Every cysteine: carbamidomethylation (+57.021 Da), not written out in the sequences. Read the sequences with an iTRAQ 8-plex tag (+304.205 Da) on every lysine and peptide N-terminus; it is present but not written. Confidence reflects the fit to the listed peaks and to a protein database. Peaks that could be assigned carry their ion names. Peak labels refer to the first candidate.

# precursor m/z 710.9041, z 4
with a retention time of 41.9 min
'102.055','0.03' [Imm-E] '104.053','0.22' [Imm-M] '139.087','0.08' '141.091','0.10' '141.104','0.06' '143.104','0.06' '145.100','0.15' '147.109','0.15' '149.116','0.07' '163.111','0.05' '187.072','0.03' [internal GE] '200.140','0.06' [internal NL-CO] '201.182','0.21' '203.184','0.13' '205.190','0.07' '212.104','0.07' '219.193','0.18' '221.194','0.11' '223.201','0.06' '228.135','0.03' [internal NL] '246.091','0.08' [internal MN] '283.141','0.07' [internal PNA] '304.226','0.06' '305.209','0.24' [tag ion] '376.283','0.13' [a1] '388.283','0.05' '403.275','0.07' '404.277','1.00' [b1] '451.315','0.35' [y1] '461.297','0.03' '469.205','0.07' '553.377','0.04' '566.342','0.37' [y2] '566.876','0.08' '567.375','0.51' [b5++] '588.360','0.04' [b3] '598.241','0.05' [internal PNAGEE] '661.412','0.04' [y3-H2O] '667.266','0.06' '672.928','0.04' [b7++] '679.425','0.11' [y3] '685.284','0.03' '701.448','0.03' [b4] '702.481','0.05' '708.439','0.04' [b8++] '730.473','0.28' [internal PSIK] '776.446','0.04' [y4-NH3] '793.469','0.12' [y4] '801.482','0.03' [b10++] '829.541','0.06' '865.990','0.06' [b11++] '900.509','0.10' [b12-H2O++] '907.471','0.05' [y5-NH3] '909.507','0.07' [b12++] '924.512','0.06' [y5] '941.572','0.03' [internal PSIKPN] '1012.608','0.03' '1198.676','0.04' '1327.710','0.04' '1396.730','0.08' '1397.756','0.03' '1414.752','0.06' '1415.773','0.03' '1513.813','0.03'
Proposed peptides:
1. VPSIKPNAGEESVMNLDK (almost certain, 99%)
Molecular formula: C103[13C]21H210N31[15N]3O38S; Mass error: -0.3 ppm; Explained intensity: 64%; Backbone bonds with an ion: 14 of 17; Observed mass: 2839.587 Da; Residues whose order the peaks leave open: P2-S3, P6-N7, G9-E10

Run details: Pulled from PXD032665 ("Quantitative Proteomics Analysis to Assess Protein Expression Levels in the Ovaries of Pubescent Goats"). The biological material was derived from Capra hircus. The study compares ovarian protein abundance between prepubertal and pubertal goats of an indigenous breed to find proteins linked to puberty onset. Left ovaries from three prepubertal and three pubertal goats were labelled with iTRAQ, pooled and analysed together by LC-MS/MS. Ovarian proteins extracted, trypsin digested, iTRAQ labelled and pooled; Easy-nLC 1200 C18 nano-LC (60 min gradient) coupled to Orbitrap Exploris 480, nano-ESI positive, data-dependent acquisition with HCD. The sample: strain: Anhui white goat; material: ovary; itraq mix: prepubertal and pubertal ovaries. The proteins underwent trypsin digestion.